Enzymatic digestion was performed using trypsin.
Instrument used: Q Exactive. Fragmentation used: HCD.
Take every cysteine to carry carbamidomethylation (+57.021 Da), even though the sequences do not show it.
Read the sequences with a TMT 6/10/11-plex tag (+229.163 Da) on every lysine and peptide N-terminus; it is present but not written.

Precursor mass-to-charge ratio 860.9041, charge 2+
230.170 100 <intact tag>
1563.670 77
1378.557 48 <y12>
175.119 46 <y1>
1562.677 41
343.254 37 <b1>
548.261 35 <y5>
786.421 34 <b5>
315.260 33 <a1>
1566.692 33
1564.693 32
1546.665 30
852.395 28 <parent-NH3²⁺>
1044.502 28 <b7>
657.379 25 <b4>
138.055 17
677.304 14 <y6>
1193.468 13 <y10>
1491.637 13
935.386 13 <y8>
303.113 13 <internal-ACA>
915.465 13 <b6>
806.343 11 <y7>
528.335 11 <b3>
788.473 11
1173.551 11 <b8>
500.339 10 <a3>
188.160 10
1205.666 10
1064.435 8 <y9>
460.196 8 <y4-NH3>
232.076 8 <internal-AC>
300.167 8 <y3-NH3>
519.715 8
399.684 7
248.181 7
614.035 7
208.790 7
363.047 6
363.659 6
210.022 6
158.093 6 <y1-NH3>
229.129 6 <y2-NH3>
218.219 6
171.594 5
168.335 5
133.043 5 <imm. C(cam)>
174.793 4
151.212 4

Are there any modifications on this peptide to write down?
Nope.

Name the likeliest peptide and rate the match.
LGQEEEEEACAAR
Match probability: 99%

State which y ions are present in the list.
y1, y5, y6, y7, y8, y9, y10 and y12.

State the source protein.
Tetratricopeptide repeat protein 22 (TTC22, Q5TAA0), residues 113 to 125.